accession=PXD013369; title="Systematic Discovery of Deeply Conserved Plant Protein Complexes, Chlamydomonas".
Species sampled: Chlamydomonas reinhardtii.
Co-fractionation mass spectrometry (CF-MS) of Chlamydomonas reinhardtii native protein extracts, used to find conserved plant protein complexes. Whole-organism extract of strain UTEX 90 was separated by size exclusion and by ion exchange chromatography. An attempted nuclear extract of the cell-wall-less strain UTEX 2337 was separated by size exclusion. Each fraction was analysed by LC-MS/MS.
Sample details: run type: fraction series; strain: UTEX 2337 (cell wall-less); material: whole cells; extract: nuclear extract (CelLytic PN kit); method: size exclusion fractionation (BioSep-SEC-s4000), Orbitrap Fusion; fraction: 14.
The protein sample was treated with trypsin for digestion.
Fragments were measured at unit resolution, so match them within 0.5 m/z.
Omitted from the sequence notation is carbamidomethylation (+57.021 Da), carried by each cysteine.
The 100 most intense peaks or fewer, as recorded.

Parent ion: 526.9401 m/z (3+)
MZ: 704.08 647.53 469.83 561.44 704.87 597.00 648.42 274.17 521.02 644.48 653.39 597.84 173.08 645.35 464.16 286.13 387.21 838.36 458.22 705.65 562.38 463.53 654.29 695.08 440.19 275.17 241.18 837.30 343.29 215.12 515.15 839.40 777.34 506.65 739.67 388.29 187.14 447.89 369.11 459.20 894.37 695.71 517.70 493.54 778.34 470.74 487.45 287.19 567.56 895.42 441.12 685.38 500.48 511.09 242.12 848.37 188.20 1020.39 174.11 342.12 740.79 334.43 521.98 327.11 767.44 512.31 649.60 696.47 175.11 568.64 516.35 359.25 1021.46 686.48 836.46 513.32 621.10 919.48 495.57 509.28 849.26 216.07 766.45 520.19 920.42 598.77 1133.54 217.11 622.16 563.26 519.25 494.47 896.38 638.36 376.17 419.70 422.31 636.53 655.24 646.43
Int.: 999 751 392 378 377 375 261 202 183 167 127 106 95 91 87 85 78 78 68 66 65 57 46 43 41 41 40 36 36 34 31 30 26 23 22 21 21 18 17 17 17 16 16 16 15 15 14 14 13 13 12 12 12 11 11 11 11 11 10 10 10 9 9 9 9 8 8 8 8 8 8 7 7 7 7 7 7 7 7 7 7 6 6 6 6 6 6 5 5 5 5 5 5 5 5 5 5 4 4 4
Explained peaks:
- 274.17: y2 +VR
- 561.44: y9^2+
- 597.00: y10^2+ +A
- 647.53: y11^2+ +T
- 704.08: y12^2+ +L
- 469.83: y12^3+
- 173.08: b2 +TA
- 286.13: b3 +L
- 387.21: b4 +T
- 458.22: b5 +A
- 343.29: b7^2+ +AR
- 653.39: b12^2+
- 644.48: b12-H2O^2+
- 521.02: parent-H2O^3+
- 388.29: b4 M+1
- 459.20: b5 M+1
Interpretation: TALTAARPNYMDVR
Reliability: high, 99%
Not ruled out: none close
PTMs: none | Calculated monoisotopic mass: 1577.7984 Da | Mass error: +0.0 ppm | Explained intensity: 65% | Bonds covered: 6 of 13 | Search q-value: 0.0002 | Taxon: Chlamydomonas reinhardtii | Precursor neutral mass: 1577.798 Da | Residues the ladder does not order: T1-A2, A6-R7, P8-D12, V13-R14